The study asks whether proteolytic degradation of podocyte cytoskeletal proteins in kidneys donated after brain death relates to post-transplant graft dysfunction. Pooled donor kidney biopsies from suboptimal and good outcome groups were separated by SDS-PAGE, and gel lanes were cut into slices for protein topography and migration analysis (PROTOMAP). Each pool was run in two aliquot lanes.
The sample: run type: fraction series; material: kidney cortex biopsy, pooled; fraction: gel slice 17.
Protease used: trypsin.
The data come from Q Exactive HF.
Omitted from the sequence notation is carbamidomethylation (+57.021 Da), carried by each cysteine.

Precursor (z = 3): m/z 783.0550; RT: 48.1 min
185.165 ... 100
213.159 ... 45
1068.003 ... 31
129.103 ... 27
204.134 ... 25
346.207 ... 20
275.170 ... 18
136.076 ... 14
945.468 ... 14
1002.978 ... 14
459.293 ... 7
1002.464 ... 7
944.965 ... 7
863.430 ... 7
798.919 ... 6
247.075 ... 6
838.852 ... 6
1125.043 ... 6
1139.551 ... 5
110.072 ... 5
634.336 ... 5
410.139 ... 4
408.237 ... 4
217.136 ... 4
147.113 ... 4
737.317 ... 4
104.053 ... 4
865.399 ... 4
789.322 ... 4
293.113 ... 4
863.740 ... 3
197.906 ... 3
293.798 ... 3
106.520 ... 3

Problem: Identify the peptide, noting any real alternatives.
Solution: VIMDYESLEKAN[+0.9840]HEEVLAAGK (confidence 90%)

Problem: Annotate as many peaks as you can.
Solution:
185.17	a2
213.16	b2
1068.00	y19^2
129.10	y1-18
204.13	y2
346.21	y4
275.17	y3
136.08	imm. Y
945.47	y17^2 13C
459.29	y5
1002.46	y18^2
944.97	y17^2
863.43	y16^2
798.92	y15^2
247.08	MD internal
1139.55	y11
110.07	imm. H
634.34	y12^2
410.14	MDY internal
147.11	y1
104.05	imm. M
293.11	YE internal

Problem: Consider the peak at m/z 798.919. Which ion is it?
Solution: The peak at m/z 798.919 is the ion y15^2, which here means the last 15 residues (SLEKANHEEVLAAGK), charge 2+.

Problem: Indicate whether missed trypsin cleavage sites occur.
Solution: 1 in total, after K10.